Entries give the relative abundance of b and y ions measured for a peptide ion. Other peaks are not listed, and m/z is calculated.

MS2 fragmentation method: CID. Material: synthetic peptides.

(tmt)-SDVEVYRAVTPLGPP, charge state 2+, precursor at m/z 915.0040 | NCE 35
1. 270.145;20 (y3)
2. 317.202;10 (b1)
3. 432.229;190 (b2)
4. 480.282;70 (y5)
5. 531.298;50 (b3)
6. 539.790;30 (b7^2)
7. 575.309;40 (b8^2)
8. 581.329;60 (y6)
9. 585.338;10 (y11^2)
10. 624.843;30 (b9^2)
11. 649.859;10 (y12^2)
12. 660.340;140 (b4)
13. 675.367;80 (b10^2)
14. 680.398;20 (y7)
15. 699.393;20 (y13^2)
16. 723.893;20 (b11^2)
17. 751.435;10 (y8)
18. 756.906;20 (y14^2)
19. 759.409;90 (b5)
20. 780.435;320 (b12^2)
21. 808.946;420 (b13^2)
22. 857.472;999 (b14^2)
23. 907.536;30 (y9)
24. 922.472;20 (b6)
25. 1070.599;70 (y10)
26. 1078.573;30 (b7)
27. 1149.610;30 (b8)
28. 1169.668;100 (y11)
29. 1248.679;120 (b9)
30. 1298.710;90 (y12)
31. 1349.726;140 (b10)
32. 1397.779;200 (y13)
33. 1512.806;20 (y14)
34. 1559.863;40 (b12)
35. 1616.885;130 (b13)

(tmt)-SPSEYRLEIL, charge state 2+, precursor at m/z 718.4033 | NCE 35
1. 245.186;10 (y2)
2. 317.202;250 (b1)
3. 475.251;250 (b6^2)
4. 501.287;70 (b3)
5. 531.793;100 (b7^2)
6. 560.306;20 (y9^2)
7. 596.314;999 (b8^2)
8. 630.330;759 (b4)
9. 643.414;20 (y5)
10. 652.856;340 (b9^2)
11. 793.393;60 (b5)
12. 806.477;739 (y6)
13. 935.520;20 (y7)
14. 949.494;10 (b6)
15. 1022.552;30 (y8)
16. 1119.604;569 (y9)
17. 1191.621;20 (b8)

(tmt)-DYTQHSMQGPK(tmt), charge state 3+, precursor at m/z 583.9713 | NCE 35
1. 237.168;20 (y2^2)
2. 329.708;20 (y4^2)
3. 345.197;140 (b1)
4. 376.276;150 (y1)
5. 437.716;430 (b5^2)
6. 473.328;589 (y2)
7. 481.232;999 (b6^2)
8. 507.274;120 (y7^2)
9. 508.260;60 (b2)
10. 530.350;869 (y3)
11. 546.753;250 (b7^2)
12. 609.308;60 (b3)
13. 610.782;759 (b8^2)
14. 621.827;20 (y9^2)
15. 639.293;509 (b9^2)
16. 658.409;380 (y4)
17. 687.819;20 (b10^2)
18. 703.358;50 (y10^2)
19. 737.367;509 (b4)
20. 789.449;420 (y5)
21. 874.426;130 (b5)
22. 876.481;230 (y6)
23. 961.458;30 (b6)
24. 1092.498;10 (b7)

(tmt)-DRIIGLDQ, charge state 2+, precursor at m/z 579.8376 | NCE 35
1. 262.103;10 (y2)
2. 345.197;20 (b1)
3. 392.748;10 (b5^2)
4. 432.209;30 (y4)
5. 449.290;30 (b6^2)
6. 501.298;20 (b2)
7. 506.803;999 (b7^2)
8. 545.293;10 (y5)
9. 727.466;50 (b4)
10. 814.478;40 (y7)
11. 1012.599;30 (b7)

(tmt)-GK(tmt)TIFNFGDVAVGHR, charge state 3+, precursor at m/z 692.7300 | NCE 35
1. 312.178;44 (y2)
2. 322.728;118 (b2^2)
3. 369.199;88 (y3)
4. 373.252;132 (b3^2)
5. 377.204;73 (y7^2)
6. 429.794;485 (b4^2)
7. 468.268;103 (y4)
8. 479.249;59 (y9^2)
9. 503.328;353 (b5^2)
10. 539.305;206 (y5)
11. 560.350;720 (b6^2)
12. 609.804;59 (y11^2)
13. 633.884;294 (b7^2)
14. 638.373;984 (y6)
15. 644.450;147 (b2)
16. 662.395;235 (b8^2)
17. 666.346;294 (y12^2)
18. 716.870;955 (y13^2)
19. 719.908;999 (b9^2)
20. 745.497;367 (b3)
21. 753.400;88 (y7)
22. 769.443;309 (b10^2)
23. 804.961;602 (b11^2)
24. 810.422;309 (y8)
25. 854.495;309 (b12^2)
26. 883.006;191 (b13^2)
27. 895.499;59 (y14^2)
28. 951.536;529 (b14^2)
29. 957.490;191 (y9)
30. 1005.650;59 (b5)
31. 1071.533;147 (y10)
32. 1218.601;162 (y11)
33. 1331.686;29 (y12)
34. 1608.915;15 (b11)
35. 1765.005;15 (b13)

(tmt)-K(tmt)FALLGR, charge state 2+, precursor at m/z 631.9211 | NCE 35
1. 232.140;50 (y2)
2. 345.224;80 (y3)
3. 458.309;80 (y4)
4. 459.812;959 (b4^2)
5. 516.354;999 (b5^2)
6. 529.346;120 (y5)
7. 544.865;569 (b6^2)
8. 587.428;380 (b1)
9. 676.414;390 (y6)
10. 734.497;120 (b2)
11. 805.534;210 (b3)
12. 918.618;260 (b4)
13. 1031.702;220 (b5)
14. 1088.723;549 (b6)

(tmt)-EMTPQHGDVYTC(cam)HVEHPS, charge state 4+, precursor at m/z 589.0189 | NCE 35
1. 203.103;120 (y2)
2. 235.106;10 (y4^2)
3. 284.640;10 (y5^2)
4. 340.162;10 (y3)
5. 353.169;50 (y6^2)
6. 359.213;20 (b1)
7. 433.185;20 (y7^2)
8. 448.528;10 (y11^3)
9. 467.535;20 (y12^3)
10. 469.204;40 (y4)
11. 477.239;80 (b6^2)
12. 483.709;30 (y8^2)
13. 490.253;579 (b2)
14. 505.750;60 (b7^2)
15. 513.221;120 (y13^3)
16. 555.907;190 (y14^3)
17. 563.263;460 (b8^2)
18. 565.240;130 (y9^2)
19. 568.273;519 (y5)
20. 591.301;20 (b3)
21. 595.934;80 (b13^3)
22. 612.798;110 (b9^2)
23. 614.774;70 (y10^2)
24. 621.941;20 (y16^3)
25. 628.957;80 (b14^3)
26. 665.621;40 (y17^3)
27. 672.288;170 (y11^2)
28. 688.354;20 (b4)
29. 694.329;70 (b10^2)
30. 700.799;160 (y12^2)
31. 705.331;90 (y6)
32. 717.658;999 (b16^3)
33. 744.853;70 (b11^2)
34. 750.009;40 (b17^3)
35. 769.328;180 (y13^2)
36. 816.412;190 (b5)
37. 824.868;40 (b12^2)
38. 833.357;10 (y14^2)
39. 865.362;20 (y7)
40. 881.884;130 (y15^2)
41. 893.398;50 (b13^2)
42. 942.932;70 (b14^2)
43. 966.410;20 (y8)
44. 997.928;60 (y17^2)
45. 1007.453;150 (b15^2)

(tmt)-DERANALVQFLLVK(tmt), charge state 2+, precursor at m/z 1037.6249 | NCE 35
1. 345.197;40 (b1)
2. 376.276;150 (y1)
3. 474.240;20 (b2)
4. 475.344;40 (y2)
5. 500.275;20 (b7^2)
6. 588.428;40 (y3)
7. 613.838;20 (b9^2)
8. 630.341;50 (b3)
9. 687.440;60 (y10^2)
10. 701.512;30 (y4)
11. 743.914;100 (b11^2)
12. 800.456;110 (b12^2)
13. 801.009;70 (y12^2)
14. 815.421;30 (b5)
15. 848.581;50 (y5)
16. 849.991;70 (b13^2)
17. 865.530;999 (y13^2)
18. 886.458;20 (b6)
19. 976.639;50 (y6)
20. 999.542;30 (b7)
21. 1075.708;30 (y7)
22. 1098.610;30 (b8)
23. 1188.792;20 (y8)
24. 1226.669;30 (b9)
25. 1259.829;20 (y9)
26. 1373.737;20 (b10)
27. 1486.822;30 (b11)
28. 1599.906;30 (b12)
29. 1601.010;20 (y12)
30. 1698.974;50 (b13)
31. 1730.053;40 (y13)

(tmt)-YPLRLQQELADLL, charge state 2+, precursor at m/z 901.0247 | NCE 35
1. 393.234;40 (b1)
2. 564.840;10 (b7^2)
3. 629.361;90 (b8^2)
4. 685.903;50 (b9^2)
5. 721.422;110 (b10^2)
6. 759.471;10 (b4)
7. 778.935;999 (b11^2)
8. 835.477;310 (b12^2)
9. 1000.614;10 (b6)
10. 1257.715;10 (b8)
11. 1370.799;10 (b9)
12. 1408.816;60 (y12)

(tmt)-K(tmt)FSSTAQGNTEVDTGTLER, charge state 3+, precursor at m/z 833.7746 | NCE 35
1. 294.218;20 (b1^2)
2. 304.162;10 (y2)
3. 367.752;20 (b2^2)
4. 411.268;60 (b3^2)
5. 417.246;20 (y3)
6. 445.733;20 (y8^2)
7. 454.784;70 (b4^2)
8. 505.308;170 (b5^2)
9. 510.254;10 (y9^2)
10. 518.293;30 (y4)
11. 540.826;290 (b6^2)
12. 575.315;100 (y5)
13. 587.428;60 (b1)
14. 604.856;450 (b7^2)
15. 633.366;290 (b8^2)
16. 676.362;899 (y6)
17. 690.388;290 (b9^2)
18. 710.339;40 (y13^2)
19. 734.497;30 (b2)
20. 740.912;170 (b10^2)
21. 745.858;30 (y14^2)
22. 791.389;490 (y7)
23. 796.382;130 (y15^2)
24. 805.433;629 (b11^2)
25. 821.529;40 (b3)
26. 854.967;240 (b12^2)
27. 890.458;310 (y8)
28. 908.561;40 (b4)
29. 912.481;999 (b13^2)
30. 956.948;10 (y18^2)
31. 963.004;80 (b14^2)
32. 991.515;50 (b15^2)
33. 1009.608;70 (b5)
34. 1019.500;210 (y9)
35. 1042.039;50 (b16^2)
36. 1080.645;130 (b6)
37. 1098.581;30 (b17^2)
38. 1120.548;180 (y10)
39. 1163.102;130 (b18^2)
40. 1208.704;80 (b7)
41. 1234.591;80 (y11)
42. 1265.725;70 (b8)
43. 1291.612;260 (y12)
44. 1379.768;20 (b9)
45. 1419.671;50 (y13)
46. 1490.708;50 (y14)
47. 1591.756;10 (y15)
48. 1678.788;10 (y16)

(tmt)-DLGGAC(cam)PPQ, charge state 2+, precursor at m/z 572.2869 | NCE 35
1. 244.129;80 (y2)
2. 341.182;859 (y3)
3. 345.197;20 (b1)
4. 458.281;20 (b2)
5. 501.213;100 (y4)
6. 515.303;70 (b3)
7. 629.271;10 (y6)
8. 643.361;90 (b5)
9. 686.293;10 (y7)
10. 803.392;999 (b6)
11. 900.445;30 (b7)

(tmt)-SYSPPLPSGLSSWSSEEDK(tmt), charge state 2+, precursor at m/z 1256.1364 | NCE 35
1. 376.276;190 (y1)
2. 480.266;190 (b2)
3. 491.303;100 (y2)
4. 567.298;519 (b3)
5. 620.345;70 (y3)
6. 664.350;30 (b4)
7. 698.843;10 (y10^2)
8. 749.388;40 (y4)
9. 761.403;40 (b5)
10. 819.396;70 (y13^2)
11. 836.420;110 (y5)
12. 874.487;649 (b6)
13. 875.938;190 (y14^2)
14. 923.452;220 (y6)
15. 924.465;100 (y15^2)
16. 971.540;20 (b7)
17. 972.991;999 (y16^2)
18. 1016.507;80 (y17^2)
19. 1058.572;60 (b8)
20. 1098.039;10 (y18^2)
21. 1109.531;160 (y7)
22. 1115.593;40 (b9)
23. 1196.563;150 (y8)
24. 1228.677;150 (b10)
25. 1283.595;210 (y9)
26. 1315.710;70 (b11)
27. 1396.679;40 (y10)
28. 1402.742;40 (b12)
29. 1453.701;120 (y11)
30. 1540.733;70 (y12)
31. 1588.821;50 (b13)
32. 1637.786;869 (y13)
33. 1675.853;30 (b14)
34. 1750.870;50 (y14)
35. 1762.885;10 (b15)
36. 1847.922;100 (y15)
37. 1891.927;50 (b16)
38. 1944.975;430 (y16)

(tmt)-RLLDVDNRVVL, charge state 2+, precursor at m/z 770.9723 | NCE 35
1. 300.695;10 (y5^2)
2. 386.271;40 (b1)
3. 471.285;40 (b6^2)
4. 486.340;20 (y4)
5. 600.383;999 (y5)
6. 606.357;120 (b8^2)
7. 612.439;40 (b3)
8. 655.891;80 (b9^2)
9. 705.425;280 (b10^2)
10. 715.410;130 (y6)
11. 727.466;739 (b4)
12. 814.478;519 (y7)
13. 826.535;30 (b5)
14. 929.505;30 (y8)
15. 941.562;869 (b6)
16. 1042.589;20 (y9)
17. 1055.605;10 (b7)
18. 1155.673;70 (y10)

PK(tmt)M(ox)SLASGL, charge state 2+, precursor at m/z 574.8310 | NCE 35
1. 189.123;67 (y2)
2. 276.155;144 (y3)
3. 345.196;166 (b4^2)
4. 347.193;200 (y4)
5. 401.738;311 (b5^2)
6. 437.257;999 (b6^2)
7. 455.318;455 (b2)
8. 460.277;155 (y5)
9. 480.773;955 (b7^2)
10. 509.284;955 (b8^2)
11. 526.305;178 (y8^2)
12. 547.309;266 (y6)
13. 602.353;322 (b3)
14. 689.385;166 (b4)
15. 694.344;89 (y7)
16. 802.469;655 (b5)
17. 873.507;377 (b6)
18. 960.539;22 (b7)
19. 1017.560;22 (b8)